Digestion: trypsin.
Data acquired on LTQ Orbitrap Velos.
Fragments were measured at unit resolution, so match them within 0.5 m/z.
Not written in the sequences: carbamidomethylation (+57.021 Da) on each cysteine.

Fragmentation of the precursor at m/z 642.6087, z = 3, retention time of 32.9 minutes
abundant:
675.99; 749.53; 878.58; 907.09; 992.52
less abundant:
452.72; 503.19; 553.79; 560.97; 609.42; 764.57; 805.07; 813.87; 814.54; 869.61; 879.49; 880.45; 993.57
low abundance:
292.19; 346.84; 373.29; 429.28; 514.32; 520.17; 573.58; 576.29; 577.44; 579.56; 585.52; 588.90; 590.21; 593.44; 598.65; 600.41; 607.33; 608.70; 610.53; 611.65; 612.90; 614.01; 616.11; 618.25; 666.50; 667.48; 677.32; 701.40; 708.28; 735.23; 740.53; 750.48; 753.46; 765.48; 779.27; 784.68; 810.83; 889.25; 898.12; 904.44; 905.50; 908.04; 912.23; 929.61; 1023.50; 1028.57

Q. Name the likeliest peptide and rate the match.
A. LGEEFDETTPDDRNCK (confidence 99%)

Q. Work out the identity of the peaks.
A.
* 904.44 = y7
* 503.19 = y8(2+)
* 553.79 = y9(2+)
* 675.99 = y11(2+)
* 749.53 = y12(2+)
* 813.87 = y13(2+)
* 878.58 = y14(2+)
* 907.09 = y15(2+)
* 429.28 = b4
* 576.29 = b5
* 753.46 = b13(2+)
* 805.07 = y13-18(2+)
* 869.61 = y14-18(2+)
* 905.50 = y7 iso1